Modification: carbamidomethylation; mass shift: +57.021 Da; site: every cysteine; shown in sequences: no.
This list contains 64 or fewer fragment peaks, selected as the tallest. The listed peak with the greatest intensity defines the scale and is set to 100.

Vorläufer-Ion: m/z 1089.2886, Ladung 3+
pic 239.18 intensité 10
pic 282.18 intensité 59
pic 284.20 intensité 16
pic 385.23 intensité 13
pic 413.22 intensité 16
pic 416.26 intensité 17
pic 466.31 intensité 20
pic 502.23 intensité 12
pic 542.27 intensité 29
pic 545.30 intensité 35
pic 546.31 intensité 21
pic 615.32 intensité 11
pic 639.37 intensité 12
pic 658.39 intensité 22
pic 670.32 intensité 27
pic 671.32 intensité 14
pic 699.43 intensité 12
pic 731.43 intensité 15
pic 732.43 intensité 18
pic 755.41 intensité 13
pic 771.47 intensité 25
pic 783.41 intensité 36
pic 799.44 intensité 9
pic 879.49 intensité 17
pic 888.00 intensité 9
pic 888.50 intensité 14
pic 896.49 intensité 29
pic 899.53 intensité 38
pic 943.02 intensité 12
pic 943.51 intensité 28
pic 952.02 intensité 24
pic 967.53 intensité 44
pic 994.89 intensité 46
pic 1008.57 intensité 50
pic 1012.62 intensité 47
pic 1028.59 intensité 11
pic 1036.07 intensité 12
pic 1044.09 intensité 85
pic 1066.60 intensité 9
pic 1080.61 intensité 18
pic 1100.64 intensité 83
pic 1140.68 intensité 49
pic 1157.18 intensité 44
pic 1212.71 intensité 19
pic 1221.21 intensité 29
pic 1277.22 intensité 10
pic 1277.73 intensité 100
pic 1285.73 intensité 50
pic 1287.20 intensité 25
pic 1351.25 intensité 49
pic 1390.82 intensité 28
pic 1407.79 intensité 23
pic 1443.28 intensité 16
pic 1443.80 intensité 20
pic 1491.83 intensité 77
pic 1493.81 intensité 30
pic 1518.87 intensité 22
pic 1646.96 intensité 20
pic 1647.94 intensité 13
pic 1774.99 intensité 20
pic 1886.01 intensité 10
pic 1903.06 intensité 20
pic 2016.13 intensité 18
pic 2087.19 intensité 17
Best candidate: LAVPALMEQLLALQQQQIHQLQLIEQIR
Certainty: 99%
Modified residues: none | Molecular formula: C146H249N41O41S | Theoretical neutral mass: 3264.8380 Da | Error: +1.8 ppm | Matched intensity: 73% | Cleavages seen: 23 of 27 | From protein: Sal-like protein 1 (SALL1, Q9NSC2) | Protein positions: 224-251 | Organism: Homo sapiens | Measured neutral mass: 3264.844 Da | Order not fixed by the main ion series: L1-V3, Q26-R28
Peaks accounted for:
| m/z | ion |
|---|---|
| 282.18 | int(PAL) |
| 284.20 | b3 |
| 413.22 | int(PALM) |
| 416.26 | y3 |
| 502.23 | int(LMEQ) |
| 542.27 | int(PALME) |
| 545.30 | y4 |
| 639.37 | y10++ |
| 658.39 | y5 |
| 670.32 | int(PALMEQ) |
| 771.47 | y6 |
| 879.49 | y14-NH3++ |
| 888.00 | y14++ |
| 888.50 | y14++ isotope |
| 899.53 | y7 |
| 943.02 | y15-H2O++ |
| 943.51 | y15-NH3++ |
| 952.02 | y15++ |
| 994.89 | y25+++ |
| 1008.57 | y16++ |
| 1012.62 | y8 |
| 1044.09 | y17++ |
| 1066.60 | b10 |
| 1100.64 | y18++ |
| 1140.68 | y9 |
| 1157.18 | y19++ |
| 1212.71 | y20-NH3++ |
| 1221.21 | y20++ |
| 1277.22 | y21-NH3++ |
| 1277.73 | y10 |
| 1285.73 | y21++ |
| 1351.25 | y22++ |
| 1390.82 | y11 |
| 1407.79 | y23++ |
| 1443.28 | y24++ |
| 1518.87 | y12 |
| 1646.96 | y13 |
| 1774.99 | y14 |
| 1886.01 | y15-NH3 |
| 1903.06 | y15 |
| 2016.13 | y16 |
| 2087.19 | y17 |

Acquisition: Sample from Homo sapiens. The enzyme used for digestion was trypsin. Fragmentation mode: HCD.